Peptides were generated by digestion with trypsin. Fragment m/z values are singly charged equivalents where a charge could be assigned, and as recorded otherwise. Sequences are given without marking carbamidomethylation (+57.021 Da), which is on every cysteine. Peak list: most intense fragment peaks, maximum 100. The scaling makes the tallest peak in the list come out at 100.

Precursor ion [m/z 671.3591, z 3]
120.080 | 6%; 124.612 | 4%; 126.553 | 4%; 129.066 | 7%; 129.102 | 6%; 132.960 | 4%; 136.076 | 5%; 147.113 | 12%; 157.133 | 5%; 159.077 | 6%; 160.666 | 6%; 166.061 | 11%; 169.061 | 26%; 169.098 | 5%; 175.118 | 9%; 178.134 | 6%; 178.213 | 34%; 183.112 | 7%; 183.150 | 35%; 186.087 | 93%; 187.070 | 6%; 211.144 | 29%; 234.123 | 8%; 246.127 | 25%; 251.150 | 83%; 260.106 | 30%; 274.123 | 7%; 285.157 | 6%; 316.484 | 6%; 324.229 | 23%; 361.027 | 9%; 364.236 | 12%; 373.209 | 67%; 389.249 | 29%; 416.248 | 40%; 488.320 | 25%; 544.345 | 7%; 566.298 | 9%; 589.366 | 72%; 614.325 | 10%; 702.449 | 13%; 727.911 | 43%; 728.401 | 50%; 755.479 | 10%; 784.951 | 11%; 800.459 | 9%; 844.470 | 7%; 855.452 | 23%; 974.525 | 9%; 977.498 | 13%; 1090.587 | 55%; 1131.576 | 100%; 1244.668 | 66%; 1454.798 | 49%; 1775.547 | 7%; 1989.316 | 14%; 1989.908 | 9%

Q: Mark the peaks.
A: 147.113 y1 +K | 416.248 y4 +PAT | 544.345 y5 +K | 844.470 y7 +NW | 1131.576 y10 +SAE | 566.298 y10(2+) | 1244.668 y11 +I | 1454.798 y13 +PI | 727.911 y13(2+) | 186.087 b2 +GQ | 285.157 b3 +V | 129.102 y1-H2O | 614.325 y11-NH3(2+) | 855.452 y15-H2O(2+) | 169.061 b2-NH3 | 324.229 int LPI

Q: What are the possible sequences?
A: GQVCLPIISAENWKPATK
Confidence: confident

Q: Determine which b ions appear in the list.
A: b2 and b3.

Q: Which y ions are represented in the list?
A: y1, y4, y5, y7, y10, y11 and y13.

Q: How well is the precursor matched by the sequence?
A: The calculated value is m/z 671.3593, and the resulting error is -0.3 ppm.